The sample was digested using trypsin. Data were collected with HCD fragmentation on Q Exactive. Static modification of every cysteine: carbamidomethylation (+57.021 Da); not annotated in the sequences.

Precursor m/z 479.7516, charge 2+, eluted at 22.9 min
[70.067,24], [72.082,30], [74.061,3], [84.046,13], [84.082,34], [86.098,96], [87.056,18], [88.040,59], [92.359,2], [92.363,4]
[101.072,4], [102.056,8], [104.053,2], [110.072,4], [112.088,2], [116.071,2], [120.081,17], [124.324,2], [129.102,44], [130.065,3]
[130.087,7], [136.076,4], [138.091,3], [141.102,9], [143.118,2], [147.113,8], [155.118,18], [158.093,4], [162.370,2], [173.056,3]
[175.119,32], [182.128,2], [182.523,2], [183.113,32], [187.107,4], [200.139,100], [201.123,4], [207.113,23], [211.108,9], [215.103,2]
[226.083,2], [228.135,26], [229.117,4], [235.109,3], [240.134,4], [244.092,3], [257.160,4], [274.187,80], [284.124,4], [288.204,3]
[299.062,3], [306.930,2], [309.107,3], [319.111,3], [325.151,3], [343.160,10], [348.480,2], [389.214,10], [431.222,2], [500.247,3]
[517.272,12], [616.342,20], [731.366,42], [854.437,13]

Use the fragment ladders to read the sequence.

The precursor m/z of 479.7516 at charge 2+ translates to a neutral mass of 957.489 Da.

y ladder, read from the C-terminal end, beginning with water plus a proton (19.018):
y1 175.119: +156.101 = R
y2 274.187: +99.068 = V
y3 389.214: +115.027 = D
y4 517.272: +128.058 = Q
y5 616.342: +99.070 = V
y6 731.366: +115.024 = D
From: last y ion; to: whole peptide (MH+); difference: 227.13 = a mass that would fit A + R, or L/I + N, or Q + V

b ions: N-terminus first, starting mass one proton (1.007):
b2 228.135: +227.128 = a mass that would fit A + R, or L/I + N, or Q + V
b3 343.160: +115.025 = D

Partial sequence: {227.128}DVQDVR.

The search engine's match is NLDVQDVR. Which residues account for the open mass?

NL weighs 227.127, for the gap of 227.128.
Whole peptide: calculated 957.488 Da, measured 957.489.

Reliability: firm
Peaks accounted for: 72.082: immonium V, 84.046: immonium Q-NH3, 86.098: immonium L/I, 87.056: a1+, 88.040: immonium D, 101.072: immonium Q, 112.088: immonium R-NH3, 158.093: y1-NH3+, 175.119: y1+, 187.107: DV-CO internal, 200.139: a2+, 201.123: LD-CO internal, 211.108: b2-NH3+, 215.103: DV internal, 228.135: b2+, 229.117: LD internal, 244.092: QD internal, 257.160: y2-NH3+, 274.187: y2+, 325.151: b3-H2O+, 343.160: b3+, 389.214: y3+, 500.247: y4-NH3+, 517.272: y4+, 616.342: y5+, 731.366: y6+